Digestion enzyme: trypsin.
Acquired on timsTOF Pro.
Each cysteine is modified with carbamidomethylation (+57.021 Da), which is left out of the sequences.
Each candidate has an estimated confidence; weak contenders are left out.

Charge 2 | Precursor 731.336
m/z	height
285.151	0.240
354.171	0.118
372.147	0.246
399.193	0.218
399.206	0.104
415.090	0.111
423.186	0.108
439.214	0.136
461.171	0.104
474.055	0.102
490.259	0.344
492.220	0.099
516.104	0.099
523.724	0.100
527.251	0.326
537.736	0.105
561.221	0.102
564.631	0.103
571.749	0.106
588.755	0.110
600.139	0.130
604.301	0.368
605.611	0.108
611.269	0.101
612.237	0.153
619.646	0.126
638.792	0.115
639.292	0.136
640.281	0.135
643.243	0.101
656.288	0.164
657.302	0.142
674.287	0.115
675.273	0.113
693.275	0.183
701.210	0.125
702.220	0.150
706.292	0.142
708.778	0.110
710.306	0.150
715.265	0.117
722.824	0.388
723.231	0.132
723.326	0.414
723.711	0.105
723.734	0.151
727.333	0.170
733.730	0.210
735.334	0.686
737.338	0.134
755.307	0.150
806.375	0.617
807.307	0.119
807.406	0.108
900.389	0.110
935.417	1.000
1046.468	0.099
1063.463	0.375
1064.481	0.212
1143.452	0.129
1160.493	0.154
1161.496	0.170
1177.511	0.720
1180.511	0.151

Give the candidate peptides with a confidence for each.
NAVNQEAMNNTQK
Probability: 0.99

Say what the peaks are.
{"b(3)": 285.151, "internal NQE": 372.147, "b(4)": 399.193, "y(4)": 490.259, "y(9)-NH3^2": 523.724, "b(5)": 527.251, "y(5)": 604.301, "y(11)^2": 638.792, "y(11)^2+i": 639.292, "b(6)": 656.288, "b(7)-NH3": 710.306, "prec-NH3^2": 722.824, "prec-NH3^2+i": 723.326, "b(7)": 727.333, "y(6)": 735.334, "y(7)": 806.375, "y(8)": 935.417, "y(9)-NH3": 1046.468, "y(9)": 1063.463, "y(10)-NH3": 1160.493, "y(10)-NH3+i": 1161.496, "y(10)": 1177.511}

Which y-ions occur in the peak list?
y4, y5, y6, y7, y8, y9, y10 and y11.

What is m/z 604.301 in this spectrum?
m/z 604.301, ion y(5), the last 5 residues (NNTQK), charge 1+.

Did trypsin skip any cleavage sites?
No site was missed.

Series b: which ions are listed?
b3, b4, b5, b6 and b7.